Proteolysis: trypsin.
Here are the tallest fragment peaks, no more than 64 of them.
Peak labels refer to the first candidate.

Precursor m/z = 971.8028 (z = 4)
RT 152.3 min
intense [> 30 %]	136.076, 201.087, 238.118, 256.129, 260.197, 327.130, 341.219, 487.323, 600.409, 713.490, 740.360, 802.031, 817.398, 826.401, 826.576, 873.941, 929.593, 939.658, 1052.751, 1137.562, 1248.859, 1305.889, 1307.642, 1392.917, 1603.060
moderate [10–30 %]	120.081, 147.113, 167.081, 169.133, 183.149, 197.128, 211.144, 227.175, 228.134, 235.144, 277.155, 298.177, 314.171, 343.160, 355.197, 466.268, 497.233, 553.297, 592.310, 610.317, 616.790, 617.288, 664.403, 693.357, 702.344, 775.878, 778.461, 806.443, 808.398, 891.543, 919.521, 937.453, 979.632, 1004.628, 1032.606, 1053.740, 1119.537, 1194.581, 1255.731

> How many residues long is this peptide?
Number of residues: 37.

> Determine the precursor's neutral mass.
3883.182 Da, calculated as (m/z − 1.00728) × 4.

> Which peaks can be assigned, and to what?
147.113 [y1 +K]; 260.197 [y2 +L]; 487.323 [y4 +NI]; 600.409 [y5 +L]; 713.490 [y6 +I]; 826.576 [y7 +L]; 939.658 [y8 +I]; 1052.751 [y9 +L]; 1248.859 [y11 +PV]; 1305.889 [y12 +G]; 1392.917 [y13 +S]; 1603.060 [y15 +PL]; 802.031 [y15^2+]; 929.593 [y18^2+ +PSA]; 201.087 [b2 +AE]; 314.171 [b3 +L]; 693.357 [b6 +IEH]; 937.453 [b8 +PM(ox)]; 1137.562 [b10 +SI]; 1194.581 [b11 +G]; 740.360 [b14^2+ +LGD]; 775.878 [b15^2+ +A]; 826.401 [b16^2+ +T]; 817.398 [b16-H2O^2+]; 873.941 [b17-H2O^2+]; 169.133 [VP-CO internal]; 183.149 [PL-CO internal]; 197.128 [VP internal]; 211.144 [PL internal]; 227.175 [LI internal]; 228.134 [LN internal]; 238.118 [PSA-H2O internal]; 256.129 [PSA internal]; 277.155 [LY internal]; 298.177 [PLS internal]; 341.219 [ILN internal]; 343.160 [GLGD internal]; 355.197 [VPSA internal]; 466.268 [PSAPL internal]; 553.297 [PSAPLS internal]; 136.076 [imm Y]

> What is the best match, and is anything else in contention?
1) AELIEHPM(ox)SIGLGDATLYVPSAPLSGPVLILILNILK (confidence 0.99)